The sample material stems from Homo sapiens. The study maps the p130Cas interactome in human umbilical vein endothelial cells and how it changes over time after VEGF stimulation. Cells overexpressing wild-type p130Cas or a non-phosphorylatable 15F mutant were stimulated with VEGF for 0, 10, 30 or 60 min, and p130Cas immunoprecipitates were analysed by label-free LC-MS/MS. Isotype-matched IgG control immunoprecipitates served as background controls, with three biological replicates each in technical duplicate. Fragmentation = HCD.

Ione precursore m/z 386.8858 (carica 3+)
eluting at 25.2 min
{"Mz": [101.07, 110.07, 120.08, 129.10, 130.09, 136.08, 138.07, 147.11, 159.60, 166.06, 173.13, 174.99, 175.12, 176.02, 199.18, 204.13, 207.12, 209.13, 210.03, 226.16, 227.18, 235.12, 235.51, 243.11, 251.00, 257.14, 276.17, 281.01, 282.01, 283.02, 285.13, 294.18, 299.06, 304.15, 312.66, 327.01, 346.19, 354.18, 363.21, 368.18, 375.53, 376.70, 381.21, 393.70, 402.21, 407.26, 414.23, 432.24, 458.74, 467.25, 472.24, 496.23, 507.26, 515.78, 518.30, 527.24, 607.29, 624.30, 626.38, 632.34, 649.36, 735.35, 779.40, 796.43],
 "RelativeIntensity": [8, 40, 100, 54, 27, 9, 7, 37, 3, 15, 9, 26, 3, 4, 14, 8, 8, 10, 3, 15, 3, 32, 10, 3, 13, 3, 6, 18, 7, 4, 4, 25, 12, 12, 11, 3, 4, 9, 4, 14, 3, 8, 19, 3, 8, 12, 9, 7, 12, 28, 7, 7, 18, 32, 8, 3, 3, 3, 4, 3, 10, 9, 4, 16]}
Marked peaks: 147.11 = y1 +K, 294.18 = y2 +F, 407.26 = y3 +L, 204.13 = y3^2+, 649.36 = y5 +NQ, 796.43 = y6 +F, 467.25 = y7^2+ +H, 515.78 = y8^2+ +P, 226.16 = b2 +KP, 363.21 = b3 +H, 312.66 = b5^2+ +FN, 376.70 = b6^2+ +Q, 129.10 = y1-H2O, 130.09 = y1-NH3, 276.17 = y2-H2O, 518.30 = y4-NH3, 632.34 = y5-NH3, 779.40 = y6-NH3, 458.74 = y7-NH3^2+, 507.26 = y8-NH3^2+, 209.13 = b2-NH3, 346.19 = b3-NH3, 607.29 = b5-NH3, 304.15 = b5-NH3^2+, 735.35 = b6-NH3, 368.18 = b6-NH3^2+, 381.21 = prec-NH3^3+, 207.12 = int PH-CO, 235.12 = int PH, 243.11 = int NQ, 257.14 = int HF-CO, 285.13 = int HF, 496.23 = int PHFN, 527.24 = int HFNQ, 101.07 = immonium Q, 110.07 = immonium H, 120.08 = immonium F
Best candidate: KPHFNQLFK
Chance of being right: 99%
Modifications: none
Theoretical neutral mass: 1157.6346 Da
Mass error: +0.9 ppm
Share of listed intensity explained: 74%
Backbone bonds with an ion: 8 of 8
Protein's organism: Homo sapiens
Order taken from the database: none